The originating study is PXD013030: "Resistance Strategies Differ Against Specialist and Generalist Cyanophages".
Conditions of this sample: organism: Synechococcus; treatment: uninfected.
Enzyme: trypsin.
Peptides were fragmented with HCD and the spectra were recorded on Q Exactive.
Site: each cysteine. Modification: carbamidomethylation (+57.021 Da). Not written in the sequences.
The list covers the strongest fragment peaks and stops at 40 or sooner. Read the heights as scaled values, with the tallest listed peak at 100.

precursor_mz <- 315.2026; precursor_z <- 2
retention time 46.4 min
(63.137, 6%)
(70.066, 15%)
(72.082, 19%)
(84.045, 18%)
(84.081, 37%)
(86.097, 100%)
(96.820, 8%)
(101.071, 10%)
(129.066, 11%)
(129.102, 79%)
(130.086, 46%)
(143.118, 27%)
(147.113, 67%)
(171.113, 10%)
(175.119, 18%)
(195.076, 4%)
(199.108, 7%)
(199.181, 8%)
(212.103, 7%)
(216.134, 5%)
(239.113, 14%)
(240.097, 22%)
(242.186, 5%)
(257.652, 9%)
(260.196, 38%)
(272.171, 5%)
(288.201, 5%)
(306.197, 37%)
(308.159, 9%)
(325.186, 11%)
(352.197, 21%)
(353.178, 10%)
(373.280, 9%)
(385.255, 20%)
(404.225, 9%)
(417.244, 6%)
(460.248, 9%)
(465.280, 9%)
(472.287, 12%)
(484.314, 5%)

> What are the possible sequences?
1. GAGAILK [fairly high, 90%]

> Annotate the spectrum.
86.10 -> immonium L/I, 129.10 -> y1-H2O+, 147.11 -> y1+, 130.09 -> y1-NH3+, 260.20 -> y2+, 84.08 -> immonium K-NH3, 306.20 -> precursor-H2O++, 352.20 -> b5-H2O+, 239.11 -> b4-H2O+, 129.07 -> b2+, 101.07 -> a2+, 373.28 -> y3+, 465.28 -> b6-H2O+, 484.31 -> y5-NH3+, 242.19 -> y2-H2O+

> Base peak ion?
The signal at m/z 86.097 is annotated immonium L/I: the immonium ion of leucine or isoleucine.

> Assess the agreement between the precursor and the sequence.
The calculated m/z comes out at 315.2027, for an error of -0.3 ppm.